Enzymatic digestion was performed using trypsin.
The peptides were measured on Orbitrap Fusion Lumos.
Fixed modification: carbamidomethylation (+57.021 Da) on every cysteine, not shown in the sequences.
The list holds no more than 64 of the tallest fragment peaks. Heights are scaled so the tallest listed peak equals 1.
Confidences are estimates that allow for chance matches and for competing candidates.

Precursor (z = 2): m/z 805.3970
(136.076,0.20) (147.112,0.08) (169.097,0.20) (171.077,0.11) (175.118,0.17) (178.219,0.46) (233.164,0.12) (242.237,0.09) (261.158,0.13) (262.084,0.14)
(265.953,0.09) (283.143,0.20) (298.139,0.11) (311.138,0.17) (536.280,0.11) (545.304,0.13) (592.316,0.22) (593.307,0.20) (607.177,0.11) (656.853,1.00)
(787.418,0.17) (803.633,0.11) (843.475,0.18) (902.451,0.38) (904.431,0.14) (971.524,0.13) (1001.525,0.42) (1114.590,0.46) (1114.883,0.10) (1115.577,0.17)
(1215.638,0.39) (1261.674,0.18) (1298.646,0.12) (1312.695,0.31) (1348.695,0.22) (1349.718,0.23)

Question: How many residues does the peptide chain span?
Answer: It contains 14 residues.

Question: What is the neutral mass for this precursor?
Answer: The neutral mass is 1608.779 Da, from (m/z − 1.00728) × 2.

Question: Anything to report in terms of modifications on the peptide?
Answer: No.

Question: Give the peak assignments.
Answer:
  175.118 y1
  262.084 b2
  545.304 y5
  787.418 y7
  902.451 y8
  1001.525 y9
  1114.590 y10
  1261.674 y11
  1348.695 y12

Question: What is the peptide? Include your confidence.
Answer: CTSFLVDELGVVDR (99%)

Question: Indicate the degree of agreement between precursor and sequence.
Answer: That is an error of -1.4 ppm, since the calculated m/z is 805.3982.

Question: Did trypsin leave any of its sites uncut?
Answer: No site was missed.